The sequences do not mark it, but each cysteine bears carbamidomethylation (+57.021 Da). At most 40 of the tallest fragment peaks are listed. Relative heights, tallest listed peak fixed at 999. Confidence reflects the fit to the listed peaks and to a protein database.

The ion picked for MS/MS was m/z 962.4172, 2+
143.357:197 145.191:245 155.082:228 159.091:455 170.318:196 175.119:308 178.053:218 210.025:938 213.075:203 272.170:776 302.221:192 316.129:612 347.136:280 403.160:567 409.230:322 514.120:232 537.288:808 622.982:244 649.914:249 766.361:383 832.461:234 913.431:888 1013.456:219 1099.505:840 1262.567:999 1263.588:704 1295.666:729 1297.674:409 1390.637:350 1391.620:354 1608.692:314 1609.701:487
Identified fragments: y1 +R 175.119, y2 +P 272.170, y3 +H 409.230, y4 +Q 537.288, y6 +ND 766.361, y7 +F 913.431, y8 +W 1099.505, y9 +Y 1262.567, y10 +Q 1390.637, y12 +SM 1608.692, b2 +WE 316.129, b3 +S 403.160, int SMQ 347.136, W immonium 159.091, y12 M+1 1609.701
Sequence: WESMQYWFNDQHPR, 99%
Modified residues: none; Formula: C88H114N24O24S; Neutral mass: 1922.820 Da; Stretches of unproven order: W1-E2, N9-D10

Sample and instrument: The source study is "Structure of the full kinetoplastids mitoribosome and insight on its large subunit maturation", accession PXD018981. The study covers Leishmania tarentolae and Trypanosoma cruzi cruzi. Digestion was done with trypsin. Spectra from Q Exactive.